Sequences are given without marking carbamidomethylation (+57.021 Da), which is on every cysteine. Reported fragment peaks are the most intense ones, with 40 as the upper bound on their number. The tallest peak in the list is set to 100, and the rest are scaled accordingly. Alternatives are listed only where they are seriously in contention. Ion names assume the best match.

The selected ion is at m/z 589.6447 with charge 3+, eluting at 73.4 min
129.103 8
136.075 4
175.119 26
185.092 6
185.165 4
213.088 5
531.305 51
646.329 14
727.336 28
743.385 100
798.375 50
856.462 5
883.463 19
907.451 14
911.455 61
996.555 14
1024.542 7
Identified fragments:
743.385	y6
911.455	b9
531.305	y4
798.375	b8
727.336	b7
175.119	y1
883.463	a9
646.329	y5
1024.542	b10
185.092	PD-CO internal
213.088	PD internal
856.462	y7
Sequences that fit:
1. RPGETADALLPDGWLR	90%
Calculated monoisotopic mass: 1765.9111 Da | Intensity explained: 89% | Backbone bonds with an ion: 7 of 15 | Neutral mass: 1765.912 Da

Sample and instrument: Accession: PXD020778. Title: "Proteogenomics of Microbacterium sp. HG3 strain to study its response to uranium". Species of origin: Microbacterium sp. The sample: strain: HG3. Protein cleavage by trypsin. MS used: Q Exactive HF.